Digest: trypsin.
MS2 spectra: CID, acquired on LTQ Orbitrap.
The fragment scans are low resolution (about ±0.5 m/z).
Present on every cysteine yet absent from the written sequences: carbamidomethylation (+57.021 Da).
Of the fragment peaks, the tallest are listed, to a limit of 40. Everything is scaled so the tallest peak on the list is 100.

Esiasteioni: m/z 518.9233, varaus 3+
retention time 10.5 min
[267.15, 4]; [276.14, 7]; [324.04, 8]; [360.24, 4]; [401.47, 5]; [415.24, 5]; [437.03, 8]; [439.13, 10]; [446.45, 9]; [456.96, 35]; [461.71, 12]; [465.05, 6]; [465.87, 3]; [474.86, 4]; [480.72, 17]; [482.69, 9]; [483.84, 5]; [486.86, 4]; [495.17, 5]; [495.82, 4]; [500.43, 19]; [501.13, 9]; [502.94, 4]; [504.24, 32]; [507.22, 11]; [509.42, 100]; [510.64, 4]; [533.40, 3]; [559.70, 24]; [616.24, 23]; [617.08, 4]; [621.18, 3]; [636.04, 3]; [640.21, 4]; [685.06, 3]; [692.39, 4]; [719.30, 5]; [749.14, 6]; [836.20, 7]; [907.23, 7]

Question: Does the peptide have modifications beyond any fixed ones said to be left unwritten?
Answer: No, there is none to report.

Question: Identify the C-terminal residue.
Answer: Arginine (R)

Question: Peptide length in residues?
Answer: 14 residues.

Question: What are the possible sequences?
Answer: DAHIAQAEADKETR
Assignment confidence: confident, 99%

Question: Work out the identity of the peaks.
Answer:
267.15 y4 2+
276.14 y2
324.04 b3
360.24 y6 2+
437.03 b4
456.96 y12 3+
480.72 y13 3+
559.70 y10 2+
616.24 y11 2+
640.21 b12 2+
719.30 y6
836.20 b8
907.23 b9

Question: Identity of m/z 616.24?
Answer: The peak at m/z 616.24 is the ion y11 2+, which here means the last 11 residues (IAQAEADKETR), charge 2+.

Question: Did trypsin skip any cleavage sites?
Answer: Yes: after K11 (1 in all).

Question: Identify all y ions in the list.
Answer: y2, y4, y6, y10, y11, y12 and y13.

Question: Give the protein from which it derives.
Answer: Flotillin (C8U37_10422, A0A2T5INH4), residues 213 to 226.